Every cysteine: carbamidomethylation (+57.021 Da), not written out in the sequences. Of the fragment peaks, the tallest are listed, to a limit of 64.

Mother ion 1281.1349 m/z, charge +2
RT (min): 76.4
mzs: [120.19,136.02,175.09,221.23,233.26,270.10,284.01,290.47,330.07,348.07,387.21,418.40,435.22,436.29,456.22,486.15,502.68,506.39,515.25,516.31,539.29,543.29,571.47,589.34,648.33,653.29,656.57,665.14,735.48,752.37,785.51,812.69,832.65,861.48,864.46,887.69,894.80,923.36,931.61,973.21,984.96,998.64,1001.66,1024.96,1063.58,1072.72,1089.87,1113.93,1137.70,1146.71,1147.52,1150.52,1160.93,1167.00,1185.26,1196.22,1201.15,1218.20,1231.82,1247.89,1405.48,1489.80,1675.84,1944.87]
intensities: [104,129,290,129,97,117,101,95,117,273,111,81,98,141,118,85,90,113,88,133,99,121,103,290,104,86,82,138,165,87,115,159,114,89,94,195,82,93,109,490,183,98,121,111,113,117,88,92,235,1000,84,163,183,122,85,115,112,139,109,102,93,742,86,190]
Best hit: VGIPYSPATGEPIESQTVSQMVDR, probability 99%
PTMs: none; Error: +2.9 ppm; Cleavages seen: 11 of 23; Organism: Methylorubrum extorquens; Precursor neutral mass: 2560.255 Da
What each peak is: Y immonium (136.02), y(1) (175.09), b(3) (270.10), a(6) (589.34), y(5) (648.33), y(6) (735.48), b(8) (785.51), y(18)^2 (973.21), y(9) (1063.58), b(11) (1072.72), y(21)^2 (1146.71), y(10) (1150.52), y(23)^2 (1231.82), y(13) (1489.80), y(15) (1675.84), y(18) (1944.87)

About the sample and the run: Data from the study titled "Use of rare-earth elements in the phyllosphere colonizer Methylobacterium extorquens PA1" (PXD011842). In terms of species, the sample is from Methylorubrum extorquens PA1. Experimental condition: strain: PA1; material: bacterial cells. Proteins were subjected to digestion with trypsin. Which instrument and fragmentation? Orbitrap Fusion and HCD. Fragment m/z values are accurate only to about 0.5.